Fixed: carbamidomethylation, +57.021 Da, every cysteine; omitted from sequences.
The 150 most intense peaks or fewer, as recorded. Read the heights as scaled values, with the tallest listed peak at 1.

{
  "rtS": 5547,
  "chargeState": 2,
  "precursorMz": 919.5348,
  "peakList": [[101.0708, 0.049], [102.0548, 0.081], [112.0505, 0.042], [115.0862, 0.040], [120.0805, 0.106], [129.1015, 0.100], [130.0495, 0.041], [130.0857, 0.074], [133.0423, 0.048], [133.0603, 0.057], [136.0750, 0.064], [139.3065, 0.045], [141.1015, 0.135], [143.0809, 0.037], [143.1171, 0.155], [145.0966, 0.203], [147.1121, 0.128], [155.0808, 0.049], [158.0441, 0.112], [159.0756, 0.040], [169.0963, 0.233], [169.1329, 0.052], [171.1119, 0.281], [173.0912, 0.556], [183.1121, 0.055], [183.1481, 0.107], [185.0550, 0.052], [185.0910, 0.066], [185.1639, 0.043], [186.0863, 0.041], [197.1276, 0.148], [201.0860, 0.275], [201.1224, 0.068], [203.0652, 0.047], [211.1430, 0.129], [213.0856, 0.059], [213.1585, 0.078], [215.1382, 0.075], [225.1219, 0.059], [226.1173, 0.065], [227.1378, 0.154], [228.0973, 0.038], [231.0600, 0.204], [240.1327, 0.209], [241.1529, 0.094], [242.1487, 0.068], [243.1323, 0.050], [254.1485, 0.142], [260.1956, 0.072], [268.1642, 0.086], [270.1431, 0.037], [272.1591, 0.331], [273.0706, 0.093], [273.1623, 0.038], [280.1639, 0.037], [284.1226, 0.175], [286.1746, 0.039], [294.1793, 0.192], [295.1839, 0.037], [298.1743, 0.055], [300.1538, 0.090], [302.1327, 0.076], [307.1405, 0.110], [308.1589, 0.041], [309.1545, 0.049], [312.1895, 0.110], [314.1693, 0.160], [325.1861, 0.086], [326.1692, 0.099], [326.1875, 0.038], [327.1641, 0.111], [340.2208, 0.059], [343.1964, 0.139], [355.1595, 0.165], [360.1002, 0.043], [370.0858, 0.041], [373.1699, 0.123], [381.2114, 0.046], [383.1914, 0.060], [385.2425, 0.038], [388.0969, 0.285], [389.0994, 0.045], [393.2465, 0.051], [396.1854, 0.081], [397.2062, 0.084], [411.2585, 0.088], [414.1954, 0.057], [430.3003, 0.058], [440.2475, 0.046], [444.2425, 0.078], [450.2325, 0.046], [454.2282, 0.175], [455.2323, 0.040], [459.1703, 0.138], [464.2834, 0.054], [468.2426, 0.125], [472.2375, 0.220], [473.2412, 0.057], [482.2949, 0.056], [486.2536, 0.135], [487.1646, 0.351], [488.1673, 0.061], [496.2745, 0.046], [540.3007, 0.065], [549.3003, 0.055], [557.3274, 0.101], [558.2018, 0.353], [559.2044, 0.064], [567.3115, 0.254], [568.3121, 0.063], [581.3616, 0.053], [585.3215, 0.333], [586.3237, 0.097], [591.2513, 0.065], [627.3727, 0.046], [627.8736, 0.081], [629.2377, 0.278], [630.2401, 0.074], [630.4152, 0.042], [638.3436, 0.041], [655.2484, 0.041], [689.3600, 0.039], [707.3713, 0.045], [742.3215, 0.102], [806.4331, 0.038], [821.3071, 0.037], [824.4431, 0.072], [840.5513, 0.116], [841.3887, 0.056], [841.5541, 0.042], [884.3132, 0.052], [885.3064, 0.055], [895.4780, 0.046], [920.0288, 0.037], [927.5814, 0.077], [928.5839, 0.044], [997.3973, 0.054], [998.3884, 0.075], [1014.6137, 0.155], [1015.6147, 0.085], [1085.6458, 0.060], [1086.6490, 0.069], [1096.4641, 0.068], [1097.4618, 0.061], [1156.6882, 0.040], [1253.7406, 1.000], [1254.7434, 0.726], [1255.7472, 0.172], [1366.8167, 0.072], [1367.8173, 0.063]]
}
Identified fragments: y1 at 147.1121, y2 at 260.1956, y4 at 430.3003, y6 at 630.4152, y8 at 840.5513, y9 at 927.5814, y10 at 1014.6137, y11 at 1085.6458, y12 at 1156.6882, y13 at 1253.7406, y13++ at 627.3727, y14 at 1366.8167, b2 at 173.0912, b3 at 272.1591, b4 at 343.1964, b5 at 472.2375, b6 at 585.3215, b9 at 824.4431, y1-H2O at 129.1015, y1-NH3 at 130.0857, b2-H2O at 155.0808, b3-H2O at 254.1485, b4-H2O at 325.1861, b5-H2O at 454.2282, b6-H2O at 567.3115, b9-H2O at 806.4331, a2 at 145.0966, a5 at 444.2425, a6 at 557.3274, internal PAA at 240.1327, internal AVA at 242.1487, internal SPL-H2O at 280.1639, internal PLT-H2O at 294.1793, internal SPL at 298.1743, internal VAE at 300.1538, internal PLT at 312.1895, internal AEL at 314.1693, internal PAAS at 327.1641, internal LTVA at 385.2425, internal PLTV at 411.2585, internal PAASS at 414.1954, internal PLTVA at 482.2949, internal PLTVAV at 581.3616, imm. E at 102.0548, b3 isotope at 273.1623, internal PLT-H2O isotope at 295.1839, b4-H2O isotope at 326.1875, b5-H2O isotope at 455.2323, b5 isotope at 473.2412, b6-H2O isotope at 568.3121, b6 isotope at 586.3237, y8 isotope at 841.5541, y9 isotope at 928.5839, y10 isotope at 1015.6147, y11 isotope at 1086.6490, y13 isotope at 1254.7434, y13 2nd isotope at 1255.7472, y14 isotope at 1367.8173
Candidates, best first:
1) TAVAELPAASSPLTVAVIK	99%
Modifications: none
Formula: C83H144N20O26
Error: -0.6 ppm
Share of listed intensity explained: 49%
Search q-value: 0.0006
Protein: Bm7212 (bma-cand-1, A0A0K0JRD2)
Organism: Brugia malayi
Order taken from the database: T1-A2, P12-L13, T14-V15, A16-V17

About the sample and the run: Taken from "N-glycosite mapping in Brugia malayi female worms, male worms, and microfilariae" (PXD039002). Sample source (organism): Brugia malayi. Sample details: material: microfilariae; time: microfilariae; treatment: PNGase F deglycosylation in 18O water; extract: total tryptic peptides (no enrichment). The peptides result from digestion with trypsin. Spectra were recorded on Q Exactive using HCD fragmentation.